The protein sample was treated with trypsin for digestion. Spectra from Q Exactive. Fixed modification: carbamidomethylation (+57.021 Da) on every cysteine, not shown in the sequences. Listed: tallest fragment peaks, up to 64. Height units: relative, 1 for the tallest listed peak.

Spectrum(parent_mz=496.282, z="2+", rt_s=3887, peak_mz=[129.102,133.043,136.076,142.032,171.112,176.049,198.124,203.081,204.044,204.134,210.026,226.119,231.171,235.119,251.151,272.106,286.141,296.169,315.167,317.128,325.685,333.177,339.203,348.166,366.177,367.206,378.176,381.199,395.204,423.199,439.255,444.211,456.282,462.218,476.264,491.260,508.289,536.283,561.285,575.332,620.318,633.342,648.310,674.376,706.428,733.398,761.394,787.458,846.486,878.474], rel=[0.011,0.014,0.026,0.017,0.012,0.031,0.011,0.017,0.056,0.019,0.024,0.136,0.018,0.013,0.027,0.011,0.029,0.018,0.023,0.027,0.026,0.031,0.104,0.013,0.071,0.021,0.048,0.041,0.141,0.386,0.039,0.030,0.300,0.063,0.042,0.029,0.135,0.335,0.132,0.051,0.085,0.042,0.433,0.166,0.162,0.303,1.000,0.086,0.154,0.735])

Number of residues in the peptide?
It contains 9 residues.

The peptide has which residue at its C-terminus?
Valine, written V.

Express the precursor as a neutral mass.
Multiplying (m/z − 1.00728) by 2 gives a neutral mass of 990.549 Da.

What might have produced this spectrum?
  IGDLHPQIV, probability 0.98

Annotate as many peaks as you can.
231.171 is y(2)+ | 456.282 is y(4)+ | 706.428 is y(6)+ | 878.474 is y(8)+ | 171.112 is b(2)+ | 286.141 is b(3)+ | 536.283 is b(5)+ | 633.342 is b(6)+ | 761.394 is b(7)+ | 381.199 is b(7)++ | 439.255 is y(4)-NH3+ | 508.289 is a(5)+ | 733.398 is a(7)+ | 198.124 is int(PQ-CO) | 226.119 is int(PQ) | 235.119 is int(HP) | 251.151 is int(LH) | 339.203 is int(PQI) | 366.177 is int(DLH) | 423.199 is int(GDLH) | 476.264 is int(LHPQ)

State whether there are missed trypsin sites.
None were missed.

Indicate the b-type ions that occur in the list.
b2, b3, b5, b6 and b7.

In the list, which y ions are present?
y2, y4, y6 and y8.

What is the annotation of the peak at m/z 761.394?
What appears at m/z 761.394 is b(7)+, namely the first 7 residues (IGDLHPQ), charge 1+.